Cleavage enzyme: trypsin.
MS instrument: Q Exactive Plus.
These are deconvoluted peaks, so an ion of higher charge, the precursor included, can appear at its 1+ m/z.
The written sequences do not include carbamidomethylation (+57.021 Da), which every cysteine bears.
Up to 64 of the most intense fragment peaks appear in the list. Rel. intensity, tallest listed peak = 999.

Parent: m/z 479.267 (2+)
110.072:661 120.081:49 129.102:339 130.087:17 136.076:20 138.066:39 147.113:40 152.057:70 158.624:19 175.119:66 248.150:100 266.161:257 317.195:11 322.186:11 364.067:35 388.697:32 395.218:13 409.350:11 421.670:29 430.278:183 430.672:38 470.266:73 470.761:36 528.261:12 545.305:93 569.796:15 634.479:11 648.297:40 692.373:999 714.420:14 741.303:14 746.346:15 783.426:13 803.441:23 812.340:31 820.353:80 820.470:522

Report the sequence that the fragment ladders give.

The precursor, m/z 479.267 with charge state 2+, has neutral mass 956.519 Da.

Stepping through the y ions from the C-terminus, beginning from water plus a proton (19.018):
y1 175.119: +156.101 = R
y3 317.195: +142.076 = maybe A + A
y4 430.278: +113.083 = L/I
y5 545.305: +115.027 = D
y6 692.373: +147.068 = F
y7 820.470: +128.097 = K
From the last y ion up to MH+: 137.06 = H

Reading from the N-terminal end, the b series starts at a proton (1.007):
b2 266.161: +265.154 = a mass that would fit H + K
b4 528.261: +262.100 = a mass that would fit D + F, or M + M

These singly charged ions give only part of the sequence: HKFDL<gap 142.076>R. Each L may be isoleucine.

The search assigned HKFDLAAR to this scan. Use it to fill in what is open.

AA accounts for the 142.076 gap (calc. 142.074).
Calculated mass 956.519 Da; observed 956.519 Da.

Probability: 99%
Marked peaks: 110.072 H immonium, 120.081 F immonium, 175.119 y1, 248.150 b2-H2O, 266.161 b2, 317.195 y3, 395.218 b3-H2O, 430.278 y4, 470.266 p-H2O++, 528.261 b4, 545.305 y5, 692.373 y6, 803.441 y7-NH3, 820.470 y7